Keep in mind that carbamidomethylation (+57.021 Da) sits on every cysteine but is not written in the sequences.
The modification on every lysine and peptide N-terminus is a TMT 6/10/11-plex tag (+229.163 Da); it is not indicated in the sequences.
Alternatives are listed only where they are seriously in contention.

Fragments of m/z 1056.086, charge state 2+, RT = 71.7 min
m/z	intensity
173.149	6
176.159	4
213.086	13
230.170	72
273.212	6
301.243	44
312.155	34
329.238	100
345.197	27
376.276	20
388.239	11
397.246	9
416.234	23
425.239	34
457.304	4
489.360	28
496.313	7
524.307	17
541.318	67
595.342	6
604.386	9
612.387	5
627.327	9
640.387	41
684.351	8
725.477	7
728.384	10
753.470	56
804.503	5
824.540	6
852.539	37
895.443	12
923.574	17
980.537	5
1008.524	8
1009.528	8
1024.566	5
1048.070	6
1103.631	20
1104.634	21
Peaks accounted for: 230.170: tag ion | 345.197: b1+ | 376.276: y1+ | 388.239: a2+ | 416.234: b2+ | 489.360: y2+ | 604.386: y3+ | 627.327: b4+ | 684.351: b5+ | 804.503: y5+ | 895.443: b7+ | 980.537: a8+ | 1008.524: b8+ | 1009.528: b8+ 13C | 1103.631: y8+ | 1104.634: y8+ 13C
ID: DAPNGPNLPMATVDIK
Probability correct: 99%
Other candidates: none close
PTMs: only the fixed ones; Theoretical neutral mass: 2110.1498 Da; Intensity explained: 34%; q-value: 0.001; From protein: Actin nucleation-promoting factor WASL (Wasl, Q91YD9); Position in protein: 147-162; Taxon: Mus musculus; Neutral mass: 2110.157 Da; Residues whose order the peaks leave open: P3-N4, P6-N7, P9-A11, T12-V13

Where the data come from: The study covers Homo sapiens and Mus musculus. Experimental condition: method: TMT isobaric labelling, high pH reversed-phase fractionation, nanoLC-MS/MS DDA; fraction: fraction 11. Proteins were digested with trypsin. The fragmentation method was HCD.